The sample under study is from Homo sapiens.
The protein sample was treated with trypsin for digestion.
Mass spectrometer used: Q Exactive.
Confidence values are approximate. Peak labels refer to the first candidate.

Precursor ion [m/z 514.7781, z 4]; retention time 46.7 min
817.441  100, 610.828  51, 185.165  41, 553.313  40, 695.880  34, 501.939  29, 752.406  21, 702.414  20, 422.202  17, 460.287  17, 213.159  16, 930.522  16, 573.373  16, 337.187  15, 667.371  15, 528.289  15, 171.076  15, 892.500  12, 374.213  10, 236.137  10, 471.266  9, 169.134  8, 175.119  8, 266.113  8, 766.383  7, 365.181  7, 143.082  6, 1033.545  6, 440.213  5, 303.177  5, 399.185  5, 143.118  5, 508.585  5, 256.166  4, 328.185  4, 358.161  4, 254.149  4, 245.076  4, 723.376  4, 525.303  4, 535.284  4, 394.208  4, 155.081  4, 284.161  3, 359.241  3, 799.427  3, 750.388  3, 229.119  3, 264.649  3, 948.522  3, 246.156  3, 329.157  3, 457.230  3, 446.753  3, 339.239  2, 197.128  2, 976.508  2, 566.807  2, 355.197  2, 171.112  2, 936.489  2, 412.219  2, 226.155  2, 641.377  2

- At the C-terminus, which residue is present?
  It is arginine (R).

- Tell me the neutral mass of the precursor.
  Take the m/z, subtract 1.00728, multiply what remains by 4, and you get 2055.083 Da.

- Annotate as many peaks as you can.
  y1+ 175.119
y2+ 246.156
y3+ 303.177
y4+ 374.213
y5+ 471.266
y5++ 236.137
y6+ 528.289
y6++ 264.649
y7+ 641.377
y10+ 892.500
y10++ 446.753
y12++ 553.313
y13++ 610.828
y14++ 667.371
y15++ 695.880
y16++ 752.406
y16+++ 501.939
b5+ 440.213
b3-H2O+ 266.113
b4-H2O+ 365.181
b5-H2O+ 422.202
b6-H2O+ 535.284
a5+ 412.219
int(P(ox)G-CO) 143.082
int(GL-CO) 143.118
int(GP) 155.081
int(PV-CO) 169.134
int(P(ox)G) 171.076
int(GL) 171.112
int(PV) 197.128
int(ID) 229.119
int(GPV) 254.149
int(GLP(ox)) 284.161
int(DGR) 329.157
int(P(ox)GID) 399.185

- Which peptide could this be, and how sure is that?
  1. EGPVGLP(ox)GIDGRPGPIGPAGAR (90%)

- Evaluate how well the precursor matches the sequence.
  Error -1.4 ppm vs. calculated m/z 514.7788.

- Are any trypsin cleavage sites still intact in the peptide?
  There are none.

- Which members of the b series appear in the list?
  b5.

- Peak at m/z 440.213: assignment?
  The m/z 440.213 peak is b5+, meaning the first 5 residues (EGPVG), charge 1+.